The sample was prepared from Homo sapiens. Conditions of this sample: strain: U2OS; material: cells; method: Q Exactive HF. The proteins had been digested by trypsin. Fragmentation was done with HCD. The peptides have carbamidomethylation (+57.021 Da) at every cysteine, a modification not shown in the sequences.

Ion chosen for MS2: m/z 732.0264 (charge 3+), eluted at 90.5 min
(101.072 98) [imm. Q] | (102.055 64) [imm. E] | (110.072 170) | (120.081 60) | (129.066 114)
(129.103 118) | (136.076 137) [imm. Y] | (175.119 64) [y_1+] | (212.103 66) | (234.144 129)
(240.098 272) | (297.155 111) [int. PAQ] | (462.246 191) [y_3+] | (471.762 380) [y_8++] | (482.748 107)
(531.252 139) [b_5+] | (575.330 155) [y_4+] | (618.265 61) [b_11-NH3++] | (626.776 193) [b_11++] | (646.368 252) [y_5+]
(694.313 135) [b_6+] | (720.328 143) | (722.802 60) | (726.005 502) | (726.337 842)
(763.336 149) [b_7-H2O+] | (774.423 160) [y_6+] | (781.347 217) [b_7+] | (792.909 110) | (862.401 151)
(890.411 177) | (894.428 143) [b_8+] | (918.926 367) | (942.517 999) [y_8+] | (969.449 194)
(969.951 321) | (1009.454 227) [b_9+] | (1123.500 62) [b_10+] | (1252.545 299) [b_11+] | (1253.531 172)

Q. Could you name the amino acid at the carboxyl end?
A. Arginine, written R.

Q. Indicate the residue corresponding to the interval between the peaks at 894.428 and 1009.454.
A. Measured gap 115.026 versus residue mass 115.027: a match to aspartate (D).

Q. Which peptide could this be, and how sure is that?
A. RSTADYSLDNEPAQALTWR
Estimated confidence: high

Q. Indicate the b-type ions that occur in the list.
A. b5, b6, b7, b8, b9, b10 and b11.

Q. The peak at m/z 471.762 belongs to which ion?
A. The identity of the m/z 471.762 peak is y_8++: the last 8 residues (PAQALTWR), charge 2+.

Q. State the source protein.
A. Zinc finger and SCAN domain-containing protein 20 (ZSCAN20, P17040), residues 285 to 303.